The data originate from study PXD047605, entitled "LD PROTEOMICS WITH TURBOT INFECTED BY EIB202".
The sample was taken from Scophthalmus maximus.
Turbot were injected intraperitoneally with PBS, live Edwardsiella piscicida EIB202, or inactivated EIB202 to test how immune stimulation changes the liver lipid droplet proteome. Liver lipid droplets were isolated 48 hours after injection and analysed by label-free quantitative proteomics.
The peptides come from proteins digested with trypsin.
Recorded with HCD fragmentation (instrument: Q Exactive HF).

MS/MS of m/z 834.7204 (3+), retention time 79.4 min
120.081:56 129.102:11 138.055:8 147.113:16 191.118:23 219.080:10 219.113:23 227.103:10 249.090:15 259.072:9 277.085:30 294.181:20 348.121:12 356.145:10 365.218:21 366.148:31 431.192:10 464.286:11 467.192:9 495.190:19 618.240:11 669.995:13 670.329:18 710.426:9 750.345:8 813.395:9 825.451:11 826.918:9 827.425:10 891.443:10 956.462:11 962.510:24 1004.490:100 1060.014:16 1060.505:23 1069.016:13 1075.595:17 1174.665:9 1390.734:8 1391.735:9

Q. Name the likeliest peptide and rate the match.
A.
1. FAM[Oxidation]EPEEFDSEVLHDFVVAFK, 99%

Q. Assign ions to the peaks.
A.
120.08  imm. F
129.10  y(1)-18
147.11  y(1)
191.12  a(2)
219.08  internal AM[Oxidation]
219.11  b(2)
227.10  internal EP
249.09  internal M[Oxidation]E-28
277.09  internal M[Oxidation]E
294.18  y(2)
348.12  internal AM[Oxidation]E
356.15  internal EPE
365.22  y(3)
366.15  b(3)
431.19  b(4)-64
464.29  y(4)
495.19  b(4)
618.24  internal PEEFD
710.43  y(6)
813.40  parent-64^3
825.45  y(7)
826.92  y(14)^2
827.43  y(14)^2 13C
891.44  y(15)^2
962.51  y(8)
1004.49  y(17)^2
1060.01  y(18)-18^2
1060.51  y(18)-17^2
1069.02  y(18)^2
1075.60  y(9)
1174.67  y(10)
1390.73  y(12)
1391.74  y(12) 13C

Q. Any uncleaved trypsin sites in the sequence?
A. No site was missed.

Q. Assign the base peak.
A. Ion: y(17)^2. m/z: 1004.490. Corresponds to the last 17 residues (PEEFDSEVLHDFVVAFK), charge 2+.

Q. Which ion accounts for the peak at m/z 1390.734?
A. Ion y(12) is the peak at m/z 1390.734: the last 12 residues (SEVLHDFVVAFK), charge 1+.